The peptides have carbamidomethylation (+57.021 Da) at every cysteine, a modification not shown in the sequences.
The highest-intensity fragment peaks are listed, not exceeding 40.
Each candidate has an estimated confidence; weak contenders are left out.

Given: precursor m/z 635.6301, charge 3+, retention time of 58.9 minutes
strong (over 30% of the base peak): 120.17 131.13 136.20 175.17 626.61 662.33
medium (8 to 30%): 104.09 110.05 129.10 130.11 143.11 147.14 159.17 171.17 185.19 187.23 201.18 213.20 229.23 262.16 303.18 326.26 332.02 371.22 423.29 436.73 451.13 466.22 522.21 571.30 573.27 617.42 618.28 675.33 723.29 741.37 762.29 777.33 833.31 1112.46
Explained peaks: {"147.14": "y1 +K", "675.33": "y6", "762.29": "y7 +S", "833.31": "y8 +A", "262.16": "b2 +NM[Oxidation]", "573.27": "b5 +TPL", "741.37": "b7 +PA", "371.22": "b7^2+", "436.73": "b8^2+ +M", "129.10": "y1-H2O", "723.29": "y14^2+ or b7-H2O", "104.09": "M immonium"}
Peptide candidates:
1. NM[Oxidation]TPLPAMAEASANVDEK, near certain, 98%
Formula: C78H129N21O30S2
Calculated mass: 1903.8656 Da
Mass error: +1.5 ppm
Explained intensity: 26%
Bond coverage: 8 of 17
Measured neutral mass: 1903.868 Da

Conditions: Sample organism: Salmonella phage SPN3US. Sample conditions: material: cells; medium: M9CA medium with glucose. The digest was prepared with trypsin. For these measurements the instrument was Orbitrap Fusion Lumos. Fragments were measured at unit resolution, so match them within 0.5 m/z.